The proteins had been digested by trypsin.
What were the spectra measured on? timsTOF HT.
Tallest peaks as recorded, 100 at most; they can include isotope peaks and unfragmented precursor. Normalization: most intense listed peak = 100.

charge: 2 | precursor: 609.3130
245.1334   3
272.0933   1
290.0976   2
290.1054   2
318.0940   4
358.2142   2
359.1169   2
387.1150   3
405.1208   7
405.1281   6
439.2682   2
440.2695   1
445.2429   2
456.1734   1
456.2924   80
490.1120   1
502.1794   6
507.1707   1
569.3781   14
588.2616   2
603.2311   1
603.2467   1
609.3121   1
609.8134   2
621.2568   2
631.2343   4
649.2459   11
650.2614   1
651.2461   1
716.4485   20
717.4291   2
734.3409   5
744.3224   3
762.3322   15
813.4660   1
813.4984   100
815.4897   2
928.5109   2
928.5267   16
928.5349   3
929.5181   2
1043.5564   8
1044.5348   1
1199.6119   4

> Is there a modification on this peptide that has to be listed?
No, none to report.

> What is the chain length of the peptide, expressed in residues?
Number of residues: 11.

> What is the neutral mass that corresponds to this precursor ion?
Multiplying (m/z − 1.00728) by 2 gives a neutral mass of 1216.611 Da.

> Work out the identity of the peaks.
{"272.0933": "b3-H2O", "290.0976": "b3", "318.0940": "internal-SDD", "358.2142": "internal-PFI", "387.1150": "b4-H2O", "405.1281": "b4", "439.2682": "y4-NH3", "440.2695": "y4-NH3 M+1", "456.2924": "y4", "502.1794": "b5", "569.3781": "y5", "609.3121": "parent^2+", "609.8134": "parent^2+ M+1", "621.2568": "a6", "631.2343": "b6-H2O", "649.2459": "b6", "716.4485": "y6", "734.3409": "a7", "744.3224": "b7-H2O", "762.3322": "b7", "813.4984": "y7", "928.5267": "y8", "1043.5564": "y9"}

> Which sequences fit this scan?
SSDDPFIPALR, confident

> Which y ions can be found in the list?
y4, y5, y6, y7, y8 and y9.

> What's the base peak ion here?
You are looking at y7 at m/z 813.4984, which corresponds to the last 7 residues (PFIPALR), charge 1+.

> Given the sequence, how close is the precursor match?
Calculation gives m/z 609.3117, hence an error of +2.2 ppm.

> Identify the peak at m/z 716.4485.
m/z 716.4485: y6, the last 6 residues (FIPALR), charge 1+.